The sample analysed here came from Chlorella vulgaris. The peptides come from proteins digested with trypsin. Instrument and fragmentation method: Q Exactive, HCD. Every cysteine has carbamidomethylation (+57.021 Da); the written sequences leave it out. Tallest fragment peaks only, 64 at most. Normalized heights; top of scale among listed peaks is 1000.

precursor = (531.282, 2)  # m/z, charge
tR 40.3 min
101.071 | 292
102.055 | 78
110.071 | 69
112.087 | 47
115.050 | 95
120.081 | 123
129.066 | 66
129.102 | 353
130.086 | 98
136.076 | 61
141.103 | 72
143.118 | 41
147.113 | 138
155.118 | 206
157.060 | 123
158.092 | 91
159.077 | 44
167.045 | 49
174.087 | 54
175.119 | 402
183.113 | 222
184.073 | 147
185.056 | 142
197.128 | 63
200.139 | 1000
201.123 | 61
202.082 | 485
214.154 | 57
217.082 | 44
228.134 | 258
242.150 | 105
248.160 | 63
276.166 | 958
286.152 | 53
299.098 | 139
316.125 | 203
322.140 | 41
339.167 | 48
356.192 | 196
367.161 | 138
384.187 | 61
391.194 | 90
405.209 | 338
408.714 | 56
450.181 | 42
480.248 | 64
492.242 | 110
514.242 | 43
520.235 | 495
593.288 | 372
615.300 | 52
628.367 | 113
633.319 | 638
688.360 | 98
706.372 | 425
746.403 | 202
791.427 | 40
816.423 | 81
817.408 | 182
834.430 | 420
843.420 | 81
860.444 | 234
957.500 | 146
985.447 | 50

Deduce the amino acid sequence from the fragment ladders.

The precursor ion (m/z 531.282, charge 2+) has a neutral mass of 1060.549 Da.

The y series is read from the C-terminus and starts from water plus a proton (19.018):
y1 175.119: +156.101 = R
y2 276.166: +101.047 = T
y3 391.194: +115.028 = D
y4 492.242: +101.048 = T
y5 593.288: +101.046 = T
y6 706.372: +113.084 = L/I
y7 834.430: +128.058 = Q
Taking the last y ion from MH+ leaves 227.13 = possibly A + R, or L/I + N, or Q + V (order not shown)

Stepping through the b ions from the N-terminus, beginning from a proton (1.007):
b2 228.134: +227.127 = possibly A + R, or L/I + N, or Q + V (order not shown)
b3 356.192: +128.058 = Q

Putting the steps together: <227.127>QLTTDTR. This is not a full sequence. Mass does not tell L from I, so L stands for either.

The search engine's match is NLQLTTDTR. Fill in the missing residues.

- NL: calculated 227.127, observed 227.127
The whole peptide comes to 1060.551 Da, against 1060.549 measured.

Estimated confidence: 99%
Interpreted peaks: 200.139 (a2), 276.166 (y2), 706.372 (y6), 834.430 (y7), 175.119 (y1), 593.288 (y5), 101.071 (imm. Q), 228.134 (b2), 356.192 (b3), 817.408 (y7-NH3), 492.242 (y4), 242.150 (LQ internal), 688.360 (y6-H2O), 158.092 (y1-NH3), 391.194 (y3), 816.423 (y7-H2O), 214.154 (LQ-CO internal), 408.714 (y7-H2O²⁺), 339.167 (b3-NH3), 112.087 (imm. R-NH3), 217.082 (TD internal)
Further peaks fit a co-eluting peptide: SNNLLDTER (2+, m/z 531.26): 202.082 (b2), 316.125 (b3), 405.209 (y3), 520.235 (y4), 633.319 (y5), 746.403 (y6), 860.444 (y7)